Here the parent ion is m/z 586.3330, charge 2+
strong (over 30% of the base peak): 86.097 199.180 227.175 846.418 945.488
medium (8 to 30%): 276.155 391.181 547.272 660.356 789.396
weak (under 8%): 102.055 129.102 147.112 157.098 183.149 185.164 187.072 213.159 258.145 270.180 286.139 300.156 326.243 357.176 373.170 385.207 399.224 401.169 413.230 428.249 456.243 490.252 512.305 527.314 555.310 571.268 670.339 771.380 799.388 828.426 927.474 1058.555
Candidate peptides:
- IIVGELGVDEK: 99%
Modifications: none
Chemical formula: C52H90N12O18
Calculated monoisotopic mass: 1170.6496 Da
Cleavages seen: 9 of 10
Source protein: CNH domain-containing protein (SMACR_02300, A0A8S9A1D7)
Protein positions: 480-490
Peak annotations: 147.112 is y1, 276.155 is y2, 391.181 is y3, 490.252 is y4, 547.272 is y5, 660.356 is y6, 789.396 is y7, 846.418 is y8, 945.488 is y9, 227.175 is b2, 326.243 is b3, 512.305 is b5, 129.102 is y1-H2O, 258.145 is y2-H2O, 373.170 is y3-H2O, 771.380 is y7-H2O, 927.474 is y9-H2O, 199.180 is a2, 157.098 is int(VG), 185.164 is int(IV-CO), 187.072 is int(GE), 213.159 is int(IV), 270.180 is int(IVG), 286.139 is int(VGE), 300.156 is int(GEL), 357.176 is int(GELG), 385.207 is int(LGVD), 399.224 is int(IVGE), 401.169 is int(GVDE), 86.097 is L/I immonium, 102.055 is E immonium

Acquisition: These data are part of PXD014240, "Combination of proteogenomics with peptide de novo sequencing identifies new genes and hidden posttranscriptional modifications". Organism(s): Sordaria macrospora. Peptides were produced with trypsin as the protease.